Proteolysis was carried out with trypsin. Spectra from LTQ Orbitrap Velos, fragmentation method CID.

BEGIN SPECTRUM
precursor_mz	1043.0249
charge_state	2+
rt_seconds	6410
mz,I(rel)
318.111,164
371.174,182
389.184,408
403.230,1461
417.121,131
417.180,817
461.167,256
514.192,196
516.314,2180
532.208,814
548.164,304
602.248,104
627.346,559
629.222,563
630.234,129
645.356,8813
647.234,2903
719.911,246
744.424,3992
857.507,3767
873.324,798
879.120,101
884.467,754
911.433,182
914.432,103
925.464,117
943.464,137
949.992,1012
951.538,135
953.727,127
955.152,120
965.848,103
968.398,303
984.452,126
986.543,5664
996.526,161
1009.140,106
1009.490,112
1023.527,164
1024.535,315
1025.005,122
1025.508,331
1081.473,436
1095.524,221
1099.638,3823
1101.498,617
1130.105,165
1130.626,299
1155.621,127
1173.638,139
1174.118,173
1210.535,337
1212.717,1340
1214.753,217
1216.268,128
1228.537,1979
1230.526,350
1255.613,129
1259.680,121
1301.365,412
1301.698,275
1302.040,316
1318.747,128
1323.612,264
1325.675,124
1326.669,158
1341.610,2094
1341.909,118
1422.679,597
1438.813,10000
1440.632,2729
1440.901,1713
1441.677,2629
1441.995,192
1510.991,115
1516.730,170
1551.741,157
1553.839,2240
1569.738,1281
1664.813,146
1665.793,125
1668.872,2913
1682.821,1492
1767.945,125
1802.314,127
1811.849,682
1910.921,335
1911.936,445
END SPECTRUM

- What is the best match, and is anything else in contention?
    ADMVDDPELLELVELEVR (confidence 99%)

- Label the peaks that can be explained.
  1438.813 [y12], 645.356 [y5], 986.543 [y8], 744.424 [y6], 1099.638 [y9], 857.507 [y7], 1668.872 [y14], 647.234 [b6], 1553.839 [y13], 516.314 [y4], 1341.610 [b12], 1228.537 [b11], 1682.821 [b15], 403.230 [y3], 1212.717 [y10], 1569.738 [b14], 949.992 [y16++], 417.180 [b4], 532.208 [b5], 873.324 [b8], 884.467 [y15++], 1811.849 [b16], 1422.679 [b13-H2O], 629.222 [b6-H2O], 627.346 [y5-H2O], 1911.936 [b17 iso1], 1081.473 [b10-H2O], 389.184 [a4], 1210.535 [b11-H2O], 1910.921 [b17], 968.398 [b9-H2O], 1323.612 [b12-H2O], 461.167 [int DMVD], 719.911 [y12++], 514.192 [b5-H2O], 318.111 [b3], 1551.741 [b14-H2O], 1664.813 [b15-H2O], 1767.945 [y15]

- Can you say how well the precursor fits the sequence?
  Calculated m/z: 1043.0246; error: +0.2 ppm.

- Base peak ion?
  The peak at m/z 1438.813 belongs to y12, i.e. the last 12 residues (PELLELVELEVR), charge 1+.

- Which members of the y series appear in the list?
  y3, y4, y5, y6, y7, y8, y9, y10, y12, y13, y14, y15 and y16.

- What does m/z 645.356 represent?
  The peak at m/z 645.356 is the ion y5, which here means the last 5 residues (ELEVR), charge 1+.